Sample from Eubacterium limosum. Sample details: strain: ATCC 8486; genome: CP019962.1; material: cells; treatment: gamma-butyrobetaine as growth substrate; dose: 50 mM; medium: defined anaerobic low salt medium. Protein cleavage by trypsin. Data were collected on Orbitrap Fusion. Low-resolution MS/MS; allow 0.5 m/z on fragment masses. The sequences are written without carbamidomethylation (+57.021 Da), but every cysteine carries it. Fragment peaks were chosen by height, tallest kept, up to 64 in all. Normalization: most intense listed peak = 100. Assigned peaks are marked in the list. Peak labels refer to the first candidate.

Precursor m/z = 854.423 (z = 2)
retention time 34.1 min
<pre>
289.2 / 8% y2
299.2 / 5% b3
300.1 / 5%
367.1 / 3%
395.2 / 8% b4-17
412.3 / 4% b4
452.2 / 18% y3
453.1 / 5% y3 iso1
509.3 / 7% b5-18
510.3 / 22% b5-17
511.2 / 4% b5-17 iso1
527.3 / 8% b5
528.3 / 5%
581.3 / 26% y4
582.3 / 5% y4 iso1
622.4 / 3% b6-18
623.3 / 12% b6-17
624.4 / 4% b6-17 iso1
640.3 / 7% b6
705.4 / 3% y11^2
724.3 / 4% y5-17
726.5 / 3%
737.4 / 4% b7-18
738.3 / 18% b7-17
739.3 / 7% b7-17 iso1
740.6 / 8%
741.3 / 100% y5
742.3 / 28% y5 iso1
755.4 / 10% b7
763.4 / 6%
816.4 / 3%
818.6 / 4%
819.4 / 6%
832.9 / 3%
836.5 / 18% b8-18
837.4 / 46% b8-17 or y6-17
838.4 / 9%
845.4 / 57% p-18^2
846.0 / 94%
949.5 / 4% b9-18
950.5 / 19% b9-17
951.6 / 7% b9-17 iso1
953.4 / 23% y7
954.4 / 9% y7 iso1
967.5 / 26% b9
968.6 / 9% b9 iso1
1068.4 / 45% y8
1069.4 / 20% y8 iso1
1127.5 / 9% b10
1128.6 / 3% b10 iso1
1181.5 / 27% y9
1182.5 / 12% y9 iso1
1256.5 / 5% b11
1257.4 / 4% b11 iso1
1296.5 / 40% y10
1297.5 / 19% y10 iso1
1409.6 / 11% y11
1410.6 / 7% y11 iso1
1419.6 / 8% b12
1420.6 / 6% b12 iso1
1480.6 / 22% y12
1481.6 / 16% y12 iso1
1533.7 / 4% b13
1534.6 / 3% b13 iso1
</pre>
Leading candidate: QVALDLDVICEYNR
Chance of being right: 0.99
Modified residues: only the fixed ones | Chemical formula: C73H118N20O25S | Bond coverage: 11 of 13 | Precursor neutral mass: 1706.831 Da | Order taken from the database: Q1-V2, V8-I9